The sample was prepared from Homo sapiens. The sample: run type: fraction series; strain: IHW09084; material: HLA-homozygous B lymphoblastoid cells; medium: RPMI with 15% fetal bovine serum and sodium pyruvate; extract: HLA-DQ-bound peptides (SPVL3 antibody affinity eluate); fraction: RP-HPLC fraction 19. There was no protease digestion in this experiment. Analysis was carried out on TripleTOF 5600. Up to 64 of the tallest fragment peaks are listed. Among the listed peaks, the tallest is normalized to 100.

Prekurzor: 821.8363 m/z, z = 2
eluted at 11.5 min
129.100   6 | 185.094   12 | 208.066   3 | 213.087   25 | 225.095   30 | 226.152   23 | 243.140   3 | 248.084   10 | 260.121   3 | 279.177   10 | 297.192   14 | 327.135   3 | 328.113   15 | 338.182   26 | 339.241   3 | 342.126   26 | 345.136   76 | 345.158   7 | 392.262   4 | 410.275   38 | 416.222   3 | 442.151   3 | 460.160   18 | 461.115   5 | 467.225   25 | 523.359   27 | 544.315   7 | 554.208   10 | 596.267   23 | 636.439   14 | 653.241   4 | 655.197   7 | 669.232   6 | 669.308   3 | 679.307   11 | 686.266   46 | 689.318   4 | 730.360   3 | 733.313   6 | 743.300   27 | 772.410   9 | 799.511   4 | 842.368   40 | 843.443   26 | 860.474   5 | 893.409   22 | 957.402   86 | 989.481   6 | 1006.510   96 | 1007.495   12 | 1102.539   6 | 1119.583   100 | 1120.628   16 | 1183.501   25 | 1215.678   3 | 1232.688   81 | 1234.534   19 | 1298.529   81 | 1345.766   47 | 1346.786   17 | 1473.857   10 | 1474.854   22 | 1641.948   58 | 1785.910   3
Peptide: SHLEEM[Oxidation]VDPEDPDN
P(correct): 0.99
Other contenders: nothing close
Mods: oxidation on M6
Molecular formula: C66H99N17O30S
Calculated monoisotopic mass: 1641.6464 Da
Intensity explained: 42%
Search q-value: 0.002
Organism: Homo sapiens
Residues whose order the peaks leave open: S1-H2, P9-E10, D13-N14
Peak identities:
225.10: b2
248.08: y2
327.14: y3-H2O
328.11: y3-NH3
338.18: b3
342.13: DPE internal
345.14: y3
442.15: y4-H2O
460.16: y4
467.23: b4
554.21: PEDPD internal
596.27: b5
669.23: y6-NH3
679.31: b6-CH4SO
686.27: y6
743.30: b6
842.37: b7
957.40: b8
1183.50: b10
1298.53: b11